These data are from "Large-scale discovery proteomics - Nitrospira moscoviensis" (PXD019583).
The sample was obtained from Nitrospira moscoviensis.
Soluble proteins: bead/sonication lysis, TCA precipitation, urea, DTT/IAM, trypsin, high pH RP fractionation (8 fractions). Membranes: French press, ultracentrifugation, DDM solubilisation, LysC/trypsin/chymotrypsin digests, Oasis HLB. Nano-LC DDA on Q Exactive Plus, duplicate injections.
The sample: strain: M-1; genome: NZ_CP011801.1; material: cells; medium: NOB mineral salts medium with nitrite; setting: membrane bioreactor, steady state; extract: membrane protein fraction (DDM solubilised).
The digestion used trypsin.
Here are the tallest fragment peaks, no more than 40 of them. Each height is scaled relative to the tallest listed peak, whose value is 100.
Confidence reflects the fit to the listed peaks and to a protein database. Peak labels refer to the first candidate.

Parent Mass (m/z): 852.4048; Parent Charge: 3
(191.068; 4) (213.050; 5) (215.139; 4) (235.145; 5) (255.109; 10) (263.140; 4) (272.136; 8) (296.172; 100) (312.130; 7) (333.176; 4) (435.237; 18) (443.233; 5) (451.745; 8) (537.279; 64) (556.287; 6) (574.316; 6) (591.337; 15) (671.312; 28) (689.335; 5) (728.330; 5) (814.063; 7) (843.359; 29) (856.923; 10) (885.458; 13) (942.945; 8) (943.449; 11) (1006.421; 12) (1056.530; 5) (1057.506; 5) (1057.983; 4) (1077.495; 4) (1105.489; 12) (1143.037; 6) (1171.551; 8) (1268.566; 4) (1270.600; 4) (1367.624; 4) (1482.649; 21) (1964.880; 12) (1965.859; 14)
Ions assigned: y3 +PYR = 435.24, y4 +R = 591.34, y4^2 = 296.17, y7^2 +PVD = 451.75, y9^2 +GN = 537.28, y14^2 = 856.92, y16^2 +GD = 942.95, y21^3 = 814.06, b2 +DR = 272.14, b5 +GIN = 556.29, b6 +D = 671.31, b7 +G = 728.33, b8 +D = 843.36, b9 +Y = 1006.42, b10 +V = 1105.49, b11 +Y = 1268.57, b12 +V = 1367.62, b13 +D = 1482.65, b18 = 1964.88, y4-NH3 = 574.32, y5-NH3 = 689.34, y7-NH3 = 885.46, y7-NH3^2 = 443.23, y9-NH3 = 1056.53, y10-NH3 = 1171.55, y11-NH3 = 1270.60, b2-NH3 = 255.11, b3-NH3 = 312.13, a10 = 1077.50, internal-YV-CO = 235.15, internal-YV = 263.14, y16^2+i = 943.45
Putative peptide: DRGINDGDYVYVDGNPVDRPYR
ID confidence: secure, 99%
Mods: none | Elemental formula: C110H163N33O38 | Order not shown by the fragments: G3-N5, G14-N15, P16-D18, P20-R22